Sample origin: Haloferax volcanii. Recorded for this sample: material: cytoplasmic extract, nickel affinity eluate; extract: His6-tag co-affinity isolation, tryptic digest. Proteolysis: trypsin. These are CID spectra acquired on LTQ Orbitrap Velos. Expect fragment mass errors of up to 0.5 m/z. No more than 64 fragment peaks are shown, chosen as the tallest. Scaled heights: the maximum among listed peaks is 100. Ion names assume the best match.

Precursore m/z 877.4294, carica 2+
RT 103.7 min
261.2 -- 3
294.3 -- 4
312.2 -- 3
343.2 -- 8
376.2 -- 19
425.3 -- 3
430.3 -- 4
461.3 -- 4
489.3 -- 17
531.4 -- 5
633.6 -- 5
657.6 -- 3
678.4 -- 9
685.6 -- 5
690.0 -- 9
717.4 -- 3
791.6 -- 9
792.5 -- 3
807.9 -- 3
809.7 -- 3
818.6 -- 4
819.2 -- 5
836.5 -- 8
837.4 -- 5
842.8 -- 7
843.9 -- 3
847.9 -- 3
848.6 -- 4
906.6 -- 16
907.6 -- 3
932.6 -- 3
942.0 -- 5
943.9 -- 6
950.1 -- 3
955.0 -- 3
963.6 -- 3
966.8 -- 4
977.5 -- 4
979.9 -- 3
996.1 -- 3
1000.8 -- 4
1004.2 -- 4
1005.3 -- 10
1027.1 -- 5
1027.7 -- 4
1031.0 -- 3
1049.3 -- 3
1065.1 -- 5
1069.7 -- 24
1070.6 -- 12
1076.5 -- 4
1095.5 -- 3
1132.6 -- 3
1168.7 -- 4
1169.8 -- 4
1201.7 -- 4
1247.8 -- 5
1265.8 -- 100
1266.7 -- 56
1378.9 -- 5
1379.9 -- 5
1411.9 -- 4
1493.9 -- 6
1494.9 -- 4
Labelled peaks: y3 +PAR = 343.2, y4 +S = 430.3, y5 +T = 531.4, y6 +M(ox) = 678.4, y7 +L = 791.6, y8 +D = 906.6, y9 +Y = 1069.7, y10 +V = 1168.7, y11 +P = 1265.8, y11^2 = 633.6, y12 +L = 1378.9, y12^2 = 690.0, y13 +D = 1493.9, b2 +M(ox)L = 261.2, b3 +D = 376.2, b4 +L = 489.3, b6 +PV = 685.6, b7 +Y = 848.6, b8 +D = 963.6, b12 = 1411.9, y11-H2O = 1247.8, a4 = 461.3, a6 = 657.6, y7+i = 792.5, y8+i = 907.6, y9+i = 1070.6, y11+i = 1266.7, y12+i = 1379.9, y13+i = 1494.9
Candidate peptides:
1. M(ox)LDLPVYDLM(ox)TSPAR: high, 99%
Theoretical neutral mass: 1752.8426 Da | Precursor mass error: +0.9 ppm | Backbone bonds with an ion: 11 of 14 | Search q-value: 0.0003 | Order not shown by the fragments: M1-L2, P13-R15